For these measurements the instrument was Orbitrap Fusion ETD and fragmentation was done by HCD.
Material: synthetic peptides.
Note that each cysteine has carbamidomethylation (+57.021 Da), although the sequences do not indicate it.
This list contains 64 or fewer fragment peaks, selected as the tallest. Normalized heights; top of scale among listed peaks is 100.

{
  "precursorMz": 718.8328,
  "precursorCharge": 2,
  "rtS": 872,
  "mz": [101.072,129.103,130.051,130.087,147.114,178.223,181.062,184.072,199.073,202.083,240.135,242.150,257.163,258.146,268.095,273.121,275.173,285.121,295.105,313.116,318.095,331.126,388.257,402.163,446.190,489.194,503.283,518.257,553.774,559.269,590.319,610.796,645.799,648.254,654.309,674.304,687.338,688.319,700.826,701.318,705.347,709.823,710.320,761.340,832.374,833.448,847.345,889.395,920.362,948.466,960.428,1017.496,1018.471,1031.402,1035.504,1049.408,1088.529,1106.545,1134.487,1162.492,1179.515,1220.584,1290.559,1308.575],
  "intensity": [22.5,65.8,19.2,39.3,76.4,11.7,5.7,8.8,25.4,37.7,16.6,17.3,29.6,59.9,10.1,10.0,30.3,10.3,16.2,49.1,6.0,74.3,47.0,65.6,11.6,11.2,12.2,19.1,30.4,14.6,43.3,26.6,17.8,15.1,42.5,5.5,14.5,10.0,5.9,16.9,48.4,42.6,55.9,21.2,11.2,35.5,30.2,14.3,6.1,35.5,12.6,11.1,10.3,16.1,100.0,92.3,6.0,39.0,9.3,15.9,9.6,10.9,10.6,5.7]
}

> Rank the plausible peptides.
(ac)-SSNASDKDSDLQK
Probability: 0.90

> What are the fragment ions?
1035.50: y9
1049.41: b10
147.11: y1
331.13: b3
129.10: y1-H2O
402.16: b4
258.15: y2-NH3
710.32: prec-NH3²⁺
313.12: b3-H2O
705.35: y6
388.26: y3
590.32: y5
709.82: prec-H2O²⁺
654.31: y12²⁺
130.09: y1-NH3
1106.55: y10
202.08: int(SN)
833.45: y7
948.47: y8
553.77: y10²⁺
275.17: y2
847.35: b8
257.16: y2-H2O
610.80: y11²⁺
199.07: b2-H2O
101.07: imm Q
130.05: b1
518.26: y9²⁺
242.15: int(LQ)
1031.40: b10-H2O
1162.49: b11
687.34: y6-H2O
503.28: y4
446.19: int(SDKD)
489.19: b5
1017.50: y9-H2O
1220.58: y11
1290.56: b12
1018.47: y9-NH3
273.12: int(SNA)
688.32: y6-NH3
1134.49: a11
184.07: int(SN-H2O)
1088.53: y10-H2O
318.10: int(DSD)